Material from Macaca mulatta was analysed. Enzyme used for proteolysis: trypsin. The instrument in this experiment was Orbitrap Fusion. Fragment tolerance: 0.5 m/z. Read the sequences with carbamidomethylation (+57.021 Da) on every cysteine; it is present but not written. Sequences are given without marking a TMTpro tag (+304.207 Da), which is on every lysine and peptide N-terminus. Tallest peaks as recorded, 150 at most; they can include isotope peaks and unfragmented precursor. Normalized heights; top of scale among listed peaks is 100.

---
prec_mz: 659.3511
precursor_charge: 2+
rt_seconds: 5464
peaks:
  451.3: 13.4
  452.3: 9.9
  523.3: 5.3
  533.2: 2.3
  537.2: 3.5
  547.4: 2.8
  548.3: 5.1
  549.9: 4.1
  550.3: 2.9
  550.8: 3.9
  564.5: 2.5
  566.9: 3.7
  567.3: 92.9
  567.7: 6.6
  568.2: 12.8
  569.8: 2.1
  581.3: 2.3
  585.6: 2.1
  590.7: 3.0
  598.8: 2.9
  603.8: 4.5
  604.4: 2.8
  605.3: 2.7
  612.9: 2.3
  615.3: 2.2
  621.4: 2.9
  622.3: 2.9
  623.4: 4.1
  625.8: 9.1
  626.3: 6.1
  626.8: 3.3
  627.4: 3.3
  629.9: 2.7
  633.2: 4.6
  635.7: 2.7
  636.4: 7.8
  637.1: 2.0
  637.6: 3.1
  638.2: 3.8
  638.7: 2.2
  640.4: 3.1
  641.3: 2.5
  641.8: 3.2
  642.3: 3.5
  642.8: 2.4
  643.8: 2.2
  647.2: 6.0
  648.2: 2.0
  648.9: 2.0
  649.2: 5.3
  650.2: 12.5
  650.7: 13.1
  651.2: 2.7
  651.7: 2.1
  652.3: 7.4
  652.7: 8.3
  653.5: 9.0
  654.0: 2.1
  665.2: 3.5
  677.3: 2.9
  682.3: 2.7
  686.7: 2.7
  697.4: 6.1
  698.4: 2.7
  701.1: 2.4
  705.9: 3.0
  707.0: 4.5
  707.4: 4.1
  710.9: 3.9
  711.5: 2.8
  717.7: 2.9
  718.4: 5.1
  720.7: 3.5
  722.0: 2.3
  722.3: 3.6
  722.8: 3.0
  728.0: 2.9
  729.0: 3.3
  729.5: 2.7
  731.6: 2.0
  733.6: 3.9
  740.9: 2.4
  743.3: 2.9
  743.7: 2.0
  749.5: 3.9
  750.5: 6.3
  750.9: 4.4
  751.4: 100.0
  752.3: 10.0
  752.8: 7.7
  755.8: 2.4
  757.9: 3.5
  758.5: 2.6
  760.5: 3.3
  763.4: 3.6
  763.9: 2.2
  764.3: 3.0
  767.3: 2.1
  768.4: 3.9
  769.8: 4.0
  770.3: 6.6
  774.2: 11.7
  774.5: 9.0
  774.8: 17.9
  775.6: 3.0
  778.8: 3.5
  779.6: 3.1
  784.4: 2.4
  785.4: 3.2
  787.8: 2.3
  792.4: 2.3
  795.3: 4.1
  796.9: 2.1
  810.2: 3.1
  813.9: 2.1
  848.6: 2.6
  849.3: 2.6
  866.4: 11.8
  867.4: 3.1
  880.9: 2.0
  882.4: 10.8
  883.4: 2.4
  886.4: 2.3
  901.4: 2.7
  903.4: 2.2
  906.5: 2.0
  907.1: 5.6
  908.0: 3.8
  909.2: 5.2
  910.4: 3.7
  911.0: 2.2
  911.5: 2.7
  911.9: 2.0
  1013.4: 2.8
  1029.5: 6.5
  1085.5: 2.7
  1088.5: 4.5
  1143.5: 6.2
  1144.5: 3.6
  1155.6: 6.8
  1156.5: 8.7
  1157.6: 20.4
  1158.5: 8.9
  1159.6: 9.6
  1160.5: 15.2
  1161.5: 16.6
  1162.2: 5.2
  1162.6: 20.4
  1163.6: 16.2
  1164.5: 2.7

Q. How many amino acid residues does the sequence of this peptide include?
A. It has 8 residues.

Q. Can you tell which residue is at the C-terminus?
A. The residue is arginine (R).

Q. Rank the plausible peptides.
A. FALDMFNR - 99%

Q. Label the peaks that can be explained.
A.
567.3,y4
682.3,y5
795.3,y6
866.4,y7
452.3,b1
523.3,b2
636.4,b3
751.4,b4
882.4,b5
1029.5,b6
1143.5,b7
650.2,parent-H2O++
752.3,b4 iso1
867.4,y7 iso1
883.4,b5 iso1
1144.5,b7 iso1